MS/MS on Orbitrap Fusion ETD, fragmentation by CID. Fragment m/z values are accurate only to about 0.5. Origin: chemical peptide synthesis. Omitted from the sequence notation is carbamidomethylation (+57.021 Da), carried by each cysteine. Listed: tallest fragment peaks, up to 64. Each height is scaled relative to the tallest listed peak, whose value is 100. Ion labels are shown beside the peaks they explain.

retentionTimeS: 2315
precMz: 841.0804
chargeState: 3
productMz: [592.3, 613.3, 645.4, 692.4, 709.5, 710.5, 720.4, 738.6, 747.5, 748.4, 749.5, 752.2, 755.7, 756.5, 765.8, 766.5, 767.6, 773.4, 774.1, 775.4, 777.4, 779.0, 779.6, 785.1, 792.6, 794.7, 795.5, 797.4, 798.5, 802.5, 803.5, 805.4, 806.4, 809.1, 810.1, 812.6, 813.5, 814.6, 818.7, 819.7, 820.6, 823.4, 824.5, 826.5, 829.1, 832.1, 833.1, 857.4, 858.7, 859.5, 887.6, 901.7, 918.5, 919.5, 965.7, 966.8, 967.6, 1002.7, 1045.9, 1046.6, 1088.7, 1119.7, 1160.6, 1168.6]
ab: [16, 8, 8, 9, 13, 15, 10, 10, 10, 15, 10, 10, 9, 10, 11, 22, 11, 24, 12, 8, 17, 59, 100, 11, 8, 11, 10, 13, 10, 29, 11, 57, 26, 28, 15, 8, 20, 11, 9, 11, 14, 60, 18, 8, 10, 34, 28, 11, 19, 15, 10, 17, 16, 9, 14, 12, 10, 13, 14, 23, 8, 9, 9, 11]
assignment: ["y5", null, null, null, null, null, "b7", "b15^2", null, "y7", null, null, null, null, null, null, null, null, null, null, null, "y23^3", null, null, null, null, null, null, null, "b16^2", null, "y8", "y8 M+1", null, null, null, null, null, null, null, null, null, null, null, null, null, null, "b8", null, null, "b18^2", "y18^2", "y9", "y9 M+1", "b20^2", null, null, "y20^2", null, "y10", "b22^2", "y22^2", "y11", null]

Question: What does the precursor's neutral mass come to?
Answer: That works out to 2520.219 Da: (m/z − 1.00728) × 3.

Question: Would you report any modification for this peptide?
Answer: Negative.

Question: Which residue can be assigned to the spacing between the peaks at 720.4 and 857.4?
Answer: Spacing 137.0 -> histidine (H), residue mass 137.1.

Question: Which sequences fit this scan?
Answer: ADPFSAMHPGHGGVNQLGGVFVNGR - 99%